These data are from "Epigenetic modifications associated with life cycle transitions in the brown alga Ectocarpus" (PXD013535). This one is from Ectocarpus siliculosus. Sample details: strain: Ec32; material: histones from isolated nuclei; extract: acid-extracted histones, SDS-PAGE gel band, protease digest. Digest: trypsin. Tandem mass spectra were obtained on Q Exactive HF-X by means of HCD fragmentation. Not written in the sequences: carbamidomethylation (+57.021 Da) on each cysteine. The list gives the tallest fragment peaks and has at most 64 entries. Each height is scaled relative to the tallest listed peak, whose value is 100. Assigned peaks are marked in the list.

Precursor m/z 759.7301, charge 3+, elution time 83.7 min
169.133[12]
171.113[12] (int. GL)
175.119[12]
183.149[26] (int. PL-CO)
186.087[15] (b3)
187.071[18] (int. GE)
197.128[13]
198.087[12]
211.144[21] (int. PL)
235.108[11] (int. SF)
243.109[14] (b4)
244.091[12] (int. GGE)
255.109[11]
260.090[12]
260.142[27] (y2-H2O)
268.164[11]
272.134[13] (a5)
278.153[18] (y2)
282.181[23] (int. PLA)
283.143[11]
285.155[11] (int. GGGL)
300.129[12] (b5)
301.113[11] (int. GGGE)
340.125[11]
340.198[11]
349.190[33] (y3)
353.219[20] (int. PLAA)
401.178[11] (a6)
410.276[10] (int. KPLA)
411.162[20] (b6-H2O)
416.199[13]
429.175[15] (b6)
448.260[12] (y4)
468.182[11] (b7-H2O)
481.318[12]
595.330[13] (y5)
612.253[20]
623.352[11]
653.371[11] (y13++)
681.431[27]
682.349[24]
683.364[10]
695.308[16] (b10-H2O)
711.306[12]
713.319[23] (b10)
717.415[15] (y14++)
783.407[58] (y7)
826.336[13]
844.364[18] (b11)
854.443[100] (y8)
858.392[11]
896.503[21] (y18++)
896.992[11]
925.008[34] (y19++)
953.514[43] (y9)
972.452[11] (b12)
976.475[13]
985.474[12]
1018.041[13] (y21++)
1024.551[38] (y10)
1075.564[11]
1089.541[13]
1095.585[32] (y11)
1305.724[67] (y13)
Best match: AGGGGEGGGLMKPLAAVATSFVAMK
Certainty: 99%
Elemental formula: C99H165N27O30S2 | Calculated mass: 2276.1657 Da | Error: +1.2 ppm | Share of listed intensity explained: 73% | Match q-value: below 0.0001 | Source protein: EF-hand domain-containing protein (Esi_0060_0090, D8LQT7) | Neutral mass: 2276.168 Da | Residues the ladder does not order: A1-G3, G8-L10, P13-L14, T19-S20, M24-K25